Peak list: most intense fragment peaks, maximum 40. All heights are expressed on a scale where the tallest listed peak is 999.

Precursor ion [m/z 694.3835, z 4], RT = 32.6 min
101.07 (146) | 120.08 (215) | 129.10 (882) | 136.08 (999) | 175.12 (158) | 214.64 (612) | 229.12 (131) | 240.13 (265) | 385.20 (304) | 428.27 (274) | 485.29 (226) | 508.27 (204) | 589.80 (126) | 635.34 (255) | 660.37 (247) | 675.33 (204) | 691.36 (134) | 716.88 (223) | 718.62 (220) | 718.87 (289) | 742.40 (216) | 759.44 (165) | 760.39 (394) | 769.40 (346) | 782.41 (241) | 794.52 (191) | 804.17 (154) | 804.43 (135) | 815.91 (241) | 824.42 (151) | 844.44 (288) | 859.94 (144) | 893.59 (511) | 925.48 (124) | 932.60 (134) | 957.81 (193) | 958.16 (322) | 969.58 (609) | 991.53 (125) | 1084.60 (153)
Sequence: APIKLITGVYAQSYGQDPLVEEVRK (fairly high, 90%)
Theoretical neutral mass: 2773.5014 Da
Matched intensity: 54%
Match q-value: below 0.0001
Measured neutral mass: 2773.505 Da
Annotated peaks:
ion	m/z
imm(Q)	101.07
y1-18	129.10
imm(Y)	136.08
int. VE	229.12
y8^2	485.29
y11^2	635.34
y5	660.37
y12^2	716.88
y6-17	742.40
y6	759.44
y13^2	760.39
b8	794.52
y14-17^2	815.91
y14^2	824.42
y15^2	859.94
b9	893.59
y8	969.58
y9	1084.60

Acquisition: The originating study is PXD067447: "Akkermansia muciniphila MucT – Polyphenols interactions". Sample origin: Akkermansia muciniphila ATCC BAA-835. Experimental condition: strain: MucT (ATCC BAA-835); material: cells; medium: basal medium; treatment: vehicle control; time: 21 h. Proteins were digested with trypsin. These are HCD spectra acquired on Orbitrap Exploris 480.